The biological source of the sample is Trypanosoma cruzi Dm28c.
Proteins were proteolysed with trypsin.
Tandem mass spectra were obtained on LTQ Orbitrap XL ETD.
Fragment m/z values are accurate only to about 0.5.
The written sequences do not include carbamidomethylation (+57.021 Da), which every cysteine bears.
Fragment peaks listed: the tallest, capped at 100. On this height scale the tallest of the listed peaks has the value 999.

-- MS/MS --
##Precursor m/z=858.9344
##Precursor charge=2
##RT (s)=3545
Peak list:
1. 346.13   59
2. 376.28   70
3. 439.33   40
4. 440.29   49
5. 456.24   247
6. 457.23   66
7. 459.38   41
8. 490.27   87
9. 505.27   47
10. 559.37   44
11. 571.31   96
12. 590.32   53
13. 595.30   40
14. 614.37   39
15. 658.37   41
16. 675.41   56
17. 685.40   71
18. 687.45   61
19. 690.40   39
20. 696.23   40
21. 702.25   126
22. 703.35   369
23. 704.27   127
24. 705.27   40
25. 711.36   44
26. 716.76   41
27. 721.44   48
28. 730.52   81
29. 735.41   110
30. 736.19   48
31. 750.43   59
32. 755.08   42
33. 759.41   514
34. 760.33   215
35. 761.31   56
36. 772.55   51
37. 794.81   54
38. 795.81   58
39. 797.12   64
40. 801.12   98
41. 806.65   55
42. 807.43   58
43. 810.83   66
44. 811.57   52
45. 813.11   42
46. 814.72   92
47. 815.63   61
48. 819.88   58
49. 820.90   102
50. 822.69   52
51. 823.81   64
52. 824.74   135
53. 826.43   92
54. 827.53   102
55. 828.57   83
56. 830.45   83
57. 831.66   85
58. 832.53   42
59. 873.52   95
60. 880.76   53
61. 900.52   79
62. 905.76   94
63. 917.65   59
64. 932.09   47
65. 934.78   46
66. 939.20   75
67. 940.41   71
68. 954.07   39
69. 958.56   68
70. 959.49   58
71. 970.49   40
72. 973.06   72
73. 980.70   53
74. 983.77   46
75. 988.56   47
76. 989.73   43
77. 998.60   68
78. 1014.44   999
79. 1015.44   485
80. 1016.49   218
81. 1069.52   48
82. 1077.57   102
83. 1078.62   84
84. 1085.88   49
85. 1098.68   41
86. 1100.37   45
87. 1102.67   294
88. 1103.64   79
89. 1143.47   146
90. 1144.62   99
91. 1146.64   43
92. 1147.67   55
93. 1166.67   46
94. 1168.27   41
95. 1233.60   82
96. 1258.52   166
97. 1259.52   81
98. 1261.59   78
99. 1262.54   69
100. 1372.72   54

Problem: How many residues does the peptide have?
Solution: The peptide is 16 residues long.

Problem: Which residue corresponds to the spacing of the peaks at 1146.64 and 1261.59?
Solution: With a residue mass of 115.03, aspartate (D) matches the gap of 114.95.

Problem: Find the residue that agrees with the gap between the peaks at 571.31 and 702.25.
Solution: The difference is 130.94, which corresponds to methionine (M), residue mass 131.04.

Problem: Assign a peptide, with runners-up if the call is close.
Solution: VVFLDEPSAGMDPIAR (firm, 99%)

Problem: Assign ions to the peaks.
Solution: b3 = 346.13 | y4 = 456.24 | y4 13C = 457.23 | y5 = 571.31 | a6 = 675.41 | y6 = 702.25 | b6 = 703.35 | b6 13C = 704.27 | y7 = 759.41 | y7 13C = 760.33 | y8 = 830.45 | b9 = 958.56 | y10 = 1014.44 | y11 = 1143.47 | y11 13C = 1144.62 | b11 = 1146.64 | y12 = 1258.52 | y12 13C = 1259.52 | b12 = 1261.59 | b12 13C = 1262.54